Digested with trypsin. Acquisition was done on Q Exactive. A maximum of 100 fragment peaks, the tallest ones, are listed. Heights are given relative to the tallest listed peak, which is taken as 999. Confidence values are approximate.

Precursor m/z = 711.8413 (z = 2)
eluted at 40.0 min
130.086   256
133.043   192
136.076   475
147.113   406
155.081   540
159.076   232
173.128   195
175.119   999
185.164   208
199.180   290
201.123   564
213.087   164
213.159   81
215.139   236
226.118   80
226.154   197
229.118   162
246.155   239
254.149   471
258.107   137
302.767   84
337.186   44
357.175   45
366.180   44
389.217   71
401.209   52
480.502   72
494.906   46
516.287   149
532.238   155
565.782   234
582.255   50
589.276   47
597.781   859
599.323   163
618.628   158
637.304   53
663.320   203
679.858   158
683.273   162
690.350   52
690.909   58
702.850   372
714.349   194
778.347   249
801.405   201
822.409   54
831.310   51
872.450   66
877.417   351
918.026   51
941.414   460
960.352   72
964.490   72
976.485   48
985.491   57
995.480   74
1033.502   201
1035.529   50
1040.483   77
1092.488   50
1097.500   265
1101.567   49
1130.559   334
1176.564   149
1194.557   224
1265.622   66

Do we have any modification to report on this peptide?
Yes. What should be reported: oxidation on M8.

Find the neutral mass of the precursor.
Taking the proton mass 1.00728 off the m/z and then multiplying by 2 gives 1421.668 Da.

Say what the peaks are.
y1 at 175.119; y5 at 516.287; y6 at 663.320; y7 at 778.347; y8 at 941.414; y9 at 1040.483; y10 at 1097.500; y11 at 1194.557; y11^2 at 597.781; b2 at 229.118; y6-CH4SO at 599.323; y7-CH4SO at 714.349; y8-CH4SO at 877.417; y9-CH4SO at 976.485; y10-CH4SO at 1033.502; y11-CH4SO at 1130.559; y11-CH4SO^2 at 565.782; a2 at 201.123; int. VPG at 254.149; int. PGVYD at 532.238; Imm-Y at 136.076

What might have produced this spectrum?
1. EVPGVYDM[Oxidation]GNAVR, 99%